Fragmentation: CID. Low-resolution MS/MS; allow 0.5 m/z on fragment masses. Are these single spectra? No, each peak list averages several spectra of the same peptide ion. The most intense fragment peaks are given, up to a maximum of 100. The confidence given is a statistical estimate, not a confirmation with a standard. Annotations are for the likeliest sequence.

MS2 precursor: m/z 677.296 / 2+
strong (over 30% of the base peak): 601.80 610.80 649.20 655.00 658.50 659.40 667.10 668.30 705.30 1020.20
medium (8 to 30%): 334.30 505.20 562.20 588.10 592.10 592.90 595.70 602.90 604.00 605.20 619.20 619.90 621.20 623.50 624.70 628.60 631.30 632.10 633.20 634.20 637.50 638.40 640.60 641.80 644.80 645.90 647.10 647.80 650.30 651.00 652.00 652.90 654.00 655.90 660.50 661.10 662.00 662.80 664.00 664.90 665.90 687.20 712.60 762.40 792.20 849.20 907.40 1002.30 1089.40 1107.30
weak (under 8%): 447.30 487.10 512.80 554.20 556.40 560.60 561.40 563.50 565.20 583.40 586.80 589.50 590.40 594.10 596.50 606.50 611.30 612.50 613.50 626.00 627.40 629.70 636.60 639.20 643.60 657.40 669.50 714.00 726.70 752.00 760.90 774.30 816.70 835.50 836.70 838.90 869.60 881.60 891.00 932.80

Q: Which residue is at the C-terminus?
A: D (aspartate).

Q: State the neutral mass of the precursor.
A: Multiplying (m/z − 1.00728) by 2 gives a neutral mass of 1352.577 Da.

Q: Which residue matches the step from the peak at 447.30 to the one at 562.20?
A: The gap equals 114.90 and corresponds to aspartate (D), which has a residue mass of 115.03.

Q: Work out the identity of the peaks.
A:
649.20  y6
1020.20  b9
705.30  b6
792.20  b7
849.20  y8
687.20  b6-H2O
562.20  y5
1107.30  b10
1089.40  b10-H2O
505.20  b4
650.30  y6 13C
1002.30  b9-H2O
907.40  b8
592.10  b5
762.40  y7
447.30  y4
487.10  b4-H2O
774.30  b7-H2O

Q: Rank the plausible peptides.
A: DC(cam)TQSLSDLSLD
ID confidence: near certain, 99%

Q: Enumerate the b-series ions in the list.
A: b4, b5, b6, b7, b8, b9 and b10.

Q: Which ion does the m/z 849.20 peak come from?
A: The peak at m/z 849.20 is assigned to y8, which represents the last 8 residues (SLSDLSLD), charge 1+.